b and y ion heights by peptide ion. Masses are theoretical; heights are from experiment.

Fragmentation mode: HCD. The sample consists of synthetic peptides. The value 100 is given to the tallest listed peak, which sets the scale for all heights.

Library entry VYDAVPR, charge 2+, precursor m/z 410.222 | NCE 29
- 175.119   4 = y1
- 263.139   7 = b2
- 272.172   13 = y2
- 371.240   6 = y3
- 378.166   4 = b3
- 442.277   48 = y4
- 557.304   100 = y5
- 720.367   38 = y6

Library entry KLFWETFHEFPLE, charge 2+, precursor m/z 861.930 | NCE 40
- 148.060   16 = y1
- 242.186   20 = b2
- 261.145   71 = y2
- 358.197   100 = y3
- 386.187   33 = y6++
- 389.255   22 = b3
- 505.266   22 = y4
- 545.279   31 = b8++
- 575.334   6 = b4
- 609.801   24 = b9++
- 634.308   6 = y5
- 704.377   10 = b5
- 771.367   6 = y6
- 788.403   4 = b12++
- 805.424   10 = b6
- 952.493   35 = b7
- 1089.552   10 = b8
- 1218.594   8 = b9

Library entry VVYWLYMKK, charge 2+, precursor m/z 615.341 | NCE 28
- 147.113   21 = y1
- 199.144   32 = b2
- 275.208   9 = y2
- 362.207   7 = b3
- 406.248   12 = y3
- 516.273   46 = y7++
- 548.287   6 = b4
- 565.807   8 = y8++
- 569.312   14 = y4
- 682.396   34 = y5
- 868.475   36 = y6
- 1031.538   100 = y7
- 1130.607   10 = y8

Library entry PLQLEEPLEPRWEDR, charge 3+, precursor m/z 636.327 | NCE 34
- 175.119   88 = y1
- 211.144   49 = b2
- 290.146   38 = y2
- 339.203   38 = b3
- 429.714   79 = y6++
- 452.287   5 = b4
- 550.778   3 = y8++
- 581.329   3 = b5
- 599.304   100 = y9++
- 605.268   13 = y4
- 663.826   36 = y10++
- 710.372   2 = b6
- 728.347   42 = y11++
- 784.889   65 = y12++
- 848.918   42 = y13++
- 858.422   13 = y6
- 905.460   29 = y14++
- 1197.601   4 = y9

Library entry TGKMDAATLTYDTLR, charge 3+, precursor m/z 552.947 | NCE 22
- 175.119   3 = y1
- 287.171   3 = b3
- 288.203   3 = y2
- 334.174   8 = y5++
- 338.160   3 = b7++
- 384.698   19 = y6++
- 388.684   14 = b8++
- 389.251   9 = y3
- 441.240   13 = y7++
- 445.226   14 = b9++
- 491.764   8 = y8++
- 495.750   27 = b10++
- 504.278   38 = y4
- 533.239   3 = b5
- 604.276   6 = b6
- 634.795   3 = b12++
- 667.341   80 = y5
- 675.313   20 = b7
- 685.835   4 = y12++
- 768.389   100 = y6
- 776.361   44 = b8
- 881.473   16 = y7
- 889.445   18 = b9
- 982.520   4 = y8
- 990.492   6 = b10

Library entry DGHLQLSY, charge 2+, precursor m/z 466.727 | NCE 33
- 182.081   100 = y1
- 269.113   36 = y2
- 276.132   4 = b5++
- 310.115   56 = b3
- 376.190   4 = b7++
- 423.199   35 = b4
- 551.257   72 = b5
- 664.341   26 = b6
- 751.373   9 = b7

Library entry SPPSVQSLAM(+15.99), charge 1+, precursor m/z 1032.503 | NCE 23
- 166.053   1 = y1
- 185.092   2 = b2
- 237.090   2 = y2
- 282.145   2 = b3
- 350.174   2 = y3
- 369.177   1 = b4
- 437.206   4 = y4
- 468.245   7 = b5
- 565.265   31 = y5
- 596.304   44 = b6
- 664.333   7 = y6
- 683.336   21 = b7
- 751.365   1 = y7
- 796.420   100 = b8
- 848.418   33 = y8
- 867.457   88 = b9
- 945.471   10 = y9

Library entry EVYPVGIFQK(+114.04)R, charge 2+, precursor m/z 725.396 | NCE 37
- 175.119   16 = y1
- 229.118   30 = b2
- 417.257   4 = y2
- 529.809   12 = y8++
- 545.315   9 = y3
- 611.341   6 = y9++
- 692.384   44 = y4
- 805.468   12 = y5
- 862.489   100 = y6
- 961.558   40 = y7
- 1058.611   98 = y8
- 1221.674   13 = y9